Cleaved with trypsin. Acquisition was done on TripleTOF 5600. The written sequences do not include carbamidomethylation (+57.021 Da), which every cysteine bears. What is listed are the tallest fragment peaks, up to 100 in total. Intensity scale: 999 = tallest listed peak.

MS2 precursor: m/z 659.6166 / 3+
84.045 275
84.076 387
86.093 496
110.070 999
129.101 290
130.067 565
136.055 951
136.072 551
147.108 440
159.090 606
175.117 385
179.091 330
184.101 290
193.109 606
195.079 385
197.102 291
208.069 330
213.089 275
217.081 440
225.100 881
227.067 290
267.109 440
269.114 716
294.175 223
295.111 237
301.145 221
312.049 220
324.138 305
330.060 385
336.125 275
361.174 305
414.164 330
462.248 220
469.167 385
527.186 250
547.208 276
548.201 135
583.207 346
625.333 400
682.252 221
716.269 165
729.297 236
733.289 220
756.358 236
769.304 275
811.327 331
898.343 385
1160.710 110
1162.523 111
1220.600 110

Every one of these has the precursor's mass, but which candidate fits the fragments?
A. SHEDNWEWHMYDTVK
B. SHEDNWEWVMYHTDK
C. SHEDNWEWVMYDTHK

A, SHEDNWEWHMYDTVK. Count of matched b and y ions: 7 for A, 5 for B and 5 for C.

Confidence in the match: 0.99
Fragment assignments: 462.248 y(4), 756.358 y(6) +MY, 225.100 b(2) +SH, 469.167 b(4) +ED, 583.207 b(5) +N, 769.304 b(6) +W, 898.343 b(7) +E, 129.101 y(1)-H2O, 336.125 b(3)-H2O, 197.102 a(2), 84.045 immonium E-H2O, 110.070 immonium H, 159.090 immonium W